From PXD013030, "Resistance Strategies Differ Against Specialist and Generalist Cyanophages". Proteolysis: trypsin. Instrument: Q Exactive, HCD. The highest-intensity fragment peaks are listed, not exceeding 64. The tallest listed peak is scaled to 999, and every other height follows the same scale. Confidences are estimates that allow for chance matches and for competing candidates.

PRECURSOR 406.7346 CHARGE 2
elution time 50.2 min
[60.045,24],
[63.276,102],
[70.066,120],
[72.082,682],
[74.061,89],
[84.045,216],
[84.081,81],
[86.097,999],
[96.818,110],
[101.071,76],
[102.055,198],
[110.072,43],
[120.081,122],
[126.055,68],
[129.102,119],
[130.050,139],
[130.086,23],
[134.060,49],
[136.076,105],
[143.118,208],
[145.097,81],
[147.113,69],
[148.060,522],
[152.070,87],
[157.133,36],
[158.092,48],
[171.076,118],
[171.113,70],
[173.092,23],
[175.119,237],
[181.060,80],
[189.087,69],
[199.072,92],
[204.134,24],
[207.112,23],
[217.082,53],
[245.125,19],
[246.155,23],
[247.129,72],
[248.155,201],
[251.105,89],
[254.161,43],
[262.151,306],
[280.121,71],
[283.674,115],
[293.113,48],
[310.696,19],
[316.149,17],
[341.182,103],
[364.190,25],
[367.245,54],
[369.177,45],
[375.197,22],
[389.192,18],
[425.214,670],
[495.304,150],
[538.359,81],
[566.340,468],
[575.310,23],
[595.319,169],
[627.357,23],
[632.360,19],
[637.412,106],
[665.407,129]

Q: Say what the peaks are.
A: immonium L/I (86.097), immonium V (72.082), y1 (148.060), b5 (566.340), immonium E-H2O (84.045), int AV-CO (143.118), b4^2+ (248.155), immonium E (102.055), b4 (495.304), y1-H2O (130.050), b6 (665.407), immonium P (70.066), b5^2+ (283.674), a6 (637.412), immonium Q (101.071), y2 (247.129), int AV (171.113), b3 (367.245), b2 (254.161)

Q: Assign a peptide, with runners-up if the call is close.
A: RPIQAVE (fairly confident, 95%)

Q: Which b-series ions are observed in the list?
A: b2, b3, b4, b5 and b6.

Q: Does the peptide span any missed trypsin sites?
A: Count: 0.

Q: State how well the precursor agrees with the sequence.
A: The calculated m/z equals 406.7349; accordingly, the error equals -0.7 ppm.